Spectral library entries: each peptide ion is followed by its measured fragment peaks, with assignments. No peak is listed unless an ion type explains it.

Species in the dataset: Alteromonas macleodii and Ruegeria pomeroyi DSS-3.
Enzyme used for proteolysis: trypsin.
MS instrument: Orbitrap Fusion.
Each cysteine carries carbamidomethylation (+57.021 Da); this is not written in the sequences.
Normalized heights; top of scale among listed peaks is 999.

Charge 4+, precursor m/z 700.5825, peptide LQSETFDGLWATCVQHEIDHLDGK
159.091;999 imm W
173.056;71 internal DG
186.123;43 y2-H2O
189.087;130 internal SE-CO
204.134;288 y2
217.081;142 internal SE
221.128;105 internal TF-CO
225.123;133 b2-NH3
230.129;44 internal WA-CO
242.150;292 b2
249.122;65 internal TF
258.123;75 internal WA
262.085;103 internal TC
286.139;77 internal DGL
300.118;72 internal SET-H2O
318.130;99 internal SET
319.161;272 y3
320.123;42 internal FDG
364.150;67 internal TFD
432.243;152 y4
569.304;229 y5
645.828;41 y11++
684.331;101 y6
725.839;109 y12++
726.347;119 y12++ isotope
767.360;116 y13-H2O++
776.365;283 y13++
776.865;294 y13++ isotope
802.879;107 y14-H2O++
803.366;201 b7-H2O
811.880;422 y14++
860.373;130 b8-H2O
878.388;75 b8
895.919;79 y15-H2O++
896.414;157 y15-NH3++
904.920;270 y15++
905.419;373 y15++ isotope
926.454;98 y8
973.468;83 b9-H2O
989.971;70 y17++
991.463;62 b9
1047.484;42 y18++
1063.524;182 y9
1174.549;83 y10-NH3
1191.575;68 y10
Conf.: confident, 99%